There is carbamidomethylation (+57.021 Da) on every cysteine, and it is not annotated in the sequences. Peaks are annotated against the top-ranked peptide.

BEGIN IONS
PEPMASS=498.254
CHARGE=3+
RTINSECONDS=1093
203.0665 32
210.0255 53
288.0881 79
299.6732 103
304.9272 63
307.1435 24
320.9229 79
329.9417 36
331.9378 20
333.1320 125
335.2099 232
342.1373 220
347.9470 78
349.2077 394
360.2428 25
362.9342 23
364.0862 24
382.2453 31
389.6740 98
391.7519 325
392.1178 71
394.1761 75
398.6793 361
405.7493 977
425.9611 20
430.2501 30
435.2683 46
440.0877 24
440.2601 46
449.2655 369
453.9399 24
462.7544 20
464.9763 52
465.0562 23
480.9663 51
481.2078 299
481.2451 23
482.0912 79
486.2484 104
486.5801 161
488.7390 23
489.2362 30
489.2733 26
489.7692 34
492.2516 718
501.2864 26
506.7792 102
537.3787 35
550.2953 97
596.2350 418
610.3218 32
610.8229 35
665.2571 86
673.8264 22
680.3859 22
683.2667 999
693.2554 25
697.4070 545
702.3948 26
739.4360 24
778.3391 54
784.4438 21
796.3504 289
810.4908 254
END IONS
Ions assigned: 307.1435 = y2 +CK; 394.1761 = y3 +S; 481.2078 = y4 +S; 596.2350 = y5 +D; 683.2667 = y6 +S; 342.1373 = y6++; 796.3504 = y7 +L; 398.6793 = y7++; 610.3218 = y11++; 697.4070 = b6; 349.2077 = b6++; 810.4908 = b7 +L; 405.7493 = b7++; 449.2655 = b8++ +S; 506.7792 = b9++ +D; 550.2953 = b10++ +S; 673.8264 = b12++ +SC; 665.2571 = y6-H2O; 333.1320 = y6-H2O++; 778.3391 = y7-H2O; 389.6740 = y7-H2O++; 680.3859 = b6-NH3; 440.2601 = b8-H2O++; 492.2516 = precursor-H2O+++; 203.0665 = int. SD; 610.8229 = y11++ 13C
Peptide: CLK(+14.02)APILSDSSCK
Probability correct: 0.85
Not ruled out: something else (prob. 0.15)
Intensity explained: 76%
Cleavages seen: 8 of 12
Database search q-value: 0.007
From protein: Serine protease 1 (PRSS1, P00760)
Species: Bos taurus
Measured neutral mass: 1491.740 Da
Residues whose order the peaks leave open: C1-L2, K3-I6

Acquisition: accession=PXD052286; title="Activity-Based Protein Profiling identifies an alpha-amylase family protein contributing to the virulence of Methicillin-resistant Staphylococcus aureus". Sample origin: Staphylococcus aureus. Recorded for this sample: strain: USA300 JE2; material: cells; medium: tryptic soy agar with 100 mM MgCl2; time: 24 h growth; extract: streptavidin enrichment of probe-labelled proteins. Proteolysis was carried out with trypsin. Fragment spectra were generated by CID and measured on LTQ Orbitrap.